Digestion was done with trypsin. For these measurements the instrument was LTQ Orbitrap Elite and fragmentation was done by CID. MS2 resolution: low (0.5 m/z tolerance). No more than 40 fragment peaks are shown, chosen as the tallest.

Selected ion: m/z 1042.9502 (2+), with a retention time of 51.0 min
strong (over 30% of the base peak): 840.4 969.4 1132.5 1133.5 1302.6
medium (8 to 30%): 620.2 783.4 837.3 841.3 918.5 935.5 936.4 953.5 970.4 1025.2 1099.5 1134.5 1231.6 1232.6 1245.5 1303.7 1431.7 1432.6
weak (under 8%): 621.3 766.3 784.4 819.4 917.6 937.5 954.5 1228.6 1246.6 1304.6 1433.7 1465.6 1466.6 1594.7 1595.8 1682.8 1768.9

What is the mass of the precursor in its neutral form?
That works out to 2083.886 Da: (m/z − 1.00728) × 2.

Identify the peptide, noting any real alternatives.
  NTTSSYEAVYEGYSDDGVK (99%)

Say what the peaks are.
| m/z | ion |
|---|---|
| 1132.5 | y10+ |
| 840.4 | y8+ |
| 1133.5 | y10+ M+1 |
| 969.4 | y9+ |
| 1302.6 | y12+ |
| 1231.6 | y11+ |
| 935.5 | y17++ or b9-H2O+ |
| 953.5 | b9+ |
| 1303.7 | y12+ M+1 |
| 841.3 | y8+ M+1 |
| 783.4 | y7+ or b7+ |
| 1431.7 | y13+ |
| 620.2 | y6+ |
| 1245.5 | b11+ |
| 1232.6 | y11+ M+1 |
| 837.3 | b8-NH3+ |
| 1432.6 | y13+ M+1 |
| 970.4 | y9+ M+1 |
| 1099.5 | b10-NH3+ |
| 1594.7 | y14+ |
| 954.5 | b9+ M+1 |
| 1228.6 | b11-NH3+ |
| 1465.6 | b13+ |
| 1246.6 | b11+ M+1 |
| 621.3 | y6+ M+1 |
| 1466.6 | b13+ M+1 |
| 1595.8 | y14+ M+1 |
| 1768.9 | y16+ |

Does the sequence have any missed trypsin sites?
Missed sites: 0.

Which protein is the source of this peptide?
Uncharacterized protein (SAMEA1710456_02589, A0AAX3H1V2), residues 97 to 115; it is shared, with other genes numbering 2.

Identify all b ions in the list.
b9, b11 and b13.